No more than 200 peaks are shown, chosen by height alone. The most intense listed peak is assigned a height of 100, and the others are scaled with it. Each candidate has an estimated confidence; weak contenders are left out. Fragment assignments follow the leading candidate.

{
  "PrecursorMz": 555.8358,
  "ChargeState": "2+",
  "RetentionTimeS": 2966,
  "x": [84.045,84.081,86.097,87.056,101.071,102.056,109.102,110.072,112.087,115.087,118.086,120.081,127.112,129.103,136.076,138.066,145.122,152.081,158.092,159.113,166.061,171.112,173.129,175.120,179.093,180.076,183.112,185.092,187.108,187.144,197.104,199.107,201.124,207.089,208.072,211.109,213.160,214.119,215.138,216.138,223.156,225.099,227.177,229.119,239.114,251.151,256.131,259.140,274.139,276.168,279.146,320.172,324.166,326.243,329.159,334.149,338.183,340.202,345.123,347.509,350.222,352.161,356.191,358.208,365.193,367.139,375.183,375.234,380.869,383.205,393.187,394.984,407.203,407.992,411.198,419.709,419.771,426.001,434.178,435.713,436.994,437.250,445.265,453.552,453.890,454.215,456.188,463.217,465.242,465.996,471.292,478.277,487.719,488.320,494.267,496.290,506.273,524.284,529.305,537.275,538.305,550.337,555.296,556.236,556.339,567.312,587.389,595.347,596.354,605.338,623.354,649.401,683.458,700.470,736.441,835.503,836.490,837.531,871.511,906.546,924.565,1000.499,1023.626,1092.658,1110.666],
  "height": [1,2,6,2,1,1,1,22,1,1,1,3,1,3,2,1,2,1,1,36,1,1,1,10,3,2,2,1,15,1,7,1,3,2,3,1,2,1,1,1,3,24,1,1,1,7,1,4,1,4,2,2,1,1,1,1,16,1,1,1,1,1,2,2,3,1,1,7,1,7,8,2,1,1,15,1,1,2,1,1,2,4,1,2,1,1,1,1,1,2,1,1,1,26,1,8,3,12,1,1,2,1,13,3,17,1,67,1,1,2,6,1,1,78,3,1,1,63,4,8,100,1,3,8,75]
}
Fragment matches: imm. L/I 86.097; imm. H 110.072; imm. R-NH3 112.087; y1-NH3 158.092; a2 159.113; int. VT-CO 173.129; y1 175.120; int. VT-H2O 183.112; b2 187.108; int. SH-CO 197.104; int. VT 201.124; int. SH-H2O 207.089; int. LV 213.160; int. HL-CO 223.156; int. SH 225.099; int. HL 251.151; b3-H2O 256.131; y2-NH3 259.140; b3 274.139; y2 276.168; int. SHL-H2O 320.172; int. VSH 324.166; int. LVL 326.243; int. SHL 338.183; int. HLV 350.222; y3-NH3 358.208; y3 375.234; a4 383.205; b4-H2O 393.187; b4 411.198; int. VSHL 437.250; y4-NH3 471.292; y4 488.320; a5 496.290; b5-H2O 506.273; b5 524.284; y5 587.389; b6-H2O 605.338; b6 623.354; y6 700.470; b7 736.441; b8 835.503; y7 837.531; y8-H2O 906.546; y8 924.565; y9 1023.626; precursor 1110.666
Likeliest peptide: SVSHLVLVTR
Reliability: almost certain, 99%
Modifications: none; Precursor mass error: +1.2 ppm; Share of listed intensity explained: 85%; Backbone bonds with an ion: 9 of 9; Protein: Transmembrane protein 98 (TMEM98, Q9Y2Y6); Location: 165-174; Species: Homo sapiens; Residues whose order the peaks leave open: none

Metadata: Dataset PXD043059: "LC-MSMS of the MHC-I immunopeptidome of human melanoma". Species: Homo sapiens. The sample: extract: MHC class I immunoprecipitated peptides. These peptides were analyzed without prior protease digestion. Instrument of acquisition: orbitrap.